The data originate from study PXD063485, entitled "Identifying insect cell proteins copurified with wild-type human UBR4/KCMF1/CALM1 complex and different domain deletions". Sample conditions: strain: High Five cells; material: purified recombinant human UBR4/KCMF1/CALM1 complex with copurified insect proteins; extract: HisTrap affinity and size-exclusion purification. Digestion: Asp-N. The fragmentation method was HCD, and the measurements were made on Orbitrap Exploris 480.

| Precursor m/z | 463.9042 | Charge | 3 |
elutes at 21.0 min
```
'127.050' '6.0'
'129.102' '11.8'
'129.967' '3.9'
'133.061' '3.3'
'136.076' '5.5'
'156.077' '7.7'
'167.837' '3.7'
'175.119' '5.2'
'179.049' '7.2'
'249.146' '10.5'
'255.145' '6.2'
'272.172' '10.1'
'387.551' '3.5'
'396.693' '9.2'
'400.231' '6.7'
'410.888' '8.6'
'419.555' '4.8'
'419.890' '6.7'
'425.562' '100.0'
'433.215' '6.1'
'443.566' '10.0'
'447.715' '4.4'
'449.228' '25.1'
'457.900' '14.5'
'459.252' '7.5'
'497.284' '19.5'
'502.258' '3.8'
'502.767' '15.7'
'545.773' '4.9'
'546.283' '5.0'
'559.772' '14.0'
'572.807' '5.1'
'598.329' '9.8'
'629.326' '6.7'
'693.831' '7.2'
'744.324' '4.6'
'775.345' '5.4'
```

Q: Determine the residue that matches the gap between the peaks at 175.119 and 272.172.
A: That is a gap of 97.053, so it matches proline (P) (residue mass 97.053).

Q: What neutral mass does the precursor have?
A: Result 1388.691 Da; calc: (m/z − 1.00728) × 3.

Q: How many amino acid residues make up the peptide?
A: It has 11 residues.

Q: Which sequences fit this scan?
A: DNRSYRTPQPR - 0.99

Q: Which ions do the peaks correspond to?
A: 136.08: Imm-Y; 175.12: y1; 249.15: y4²⁺; 255.15: y2-NH3; 272.17: y2; 387.55: y9³⁺; 396.69: b6²⁺; 400.23: y3; 425.56: y10³⁺; 457.90: p-H2O³⁺; 459.25: y7²⁺; 497.28: y4; 502.77: y8²⁺; 559.77: b9²⁺; 598.33: y5; 629.33: y10-NH3²⁺; 775.35: b6-NH3